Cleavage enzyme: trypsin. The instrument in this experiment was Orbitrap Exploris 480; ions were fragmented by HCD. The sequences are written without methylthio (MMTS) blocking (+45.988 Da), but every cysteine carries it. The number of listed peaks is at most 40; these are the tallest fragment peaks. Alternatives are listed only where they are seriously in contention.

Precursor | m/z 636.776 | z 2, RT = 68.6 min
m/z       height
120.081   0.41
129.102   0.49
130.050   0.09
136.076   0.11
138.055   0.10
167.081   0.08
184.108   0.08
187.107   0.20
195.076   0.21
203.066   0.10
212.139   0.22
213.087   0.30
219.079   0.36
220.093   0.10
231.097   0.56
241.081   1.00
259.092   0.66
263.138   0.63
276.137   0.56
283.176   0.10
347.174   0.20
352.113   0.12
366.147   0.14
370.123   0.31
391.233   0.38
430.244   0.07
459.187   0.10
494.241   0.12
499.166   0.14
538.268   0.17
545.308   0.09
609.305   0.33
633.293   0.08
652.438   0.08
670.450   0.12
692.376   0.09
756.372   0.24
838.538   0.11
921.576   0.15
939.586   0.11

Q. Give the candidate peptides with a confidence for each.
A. EEEEFAM[+15.9949]KPF
Match probability: 99%

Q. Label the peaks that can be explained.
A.
- b2-18, 241.081
- b2, 259.092
- y2, 263.138
- a2, 231.097
- internal M[+15.9949]K, 276.137
- imm F, 120.081
- y3, 391.233
- internal AM[+15.9949], 219.079
- y5, 609.305
- b3-18, 370.123
- y6, 756.372
- internal AM[+15.9949]K, 347.174
- y4, 538.268
- b4-18, 499.166
- internal FAM[+15.9949], 366.147
- internal FAM[+15.9949]K, 494.241
- y6-64, 692.376
- y5-64, 545.308

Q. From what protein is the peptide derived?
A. 30S ribosomal protein S3, chloroplastic (AXG93_2930s1060, A0A176VRR6), residues 243 to 252; the same sequence is also encoded elsewhere (other genes: 1).

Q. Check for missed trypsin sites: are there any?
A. No missed sites.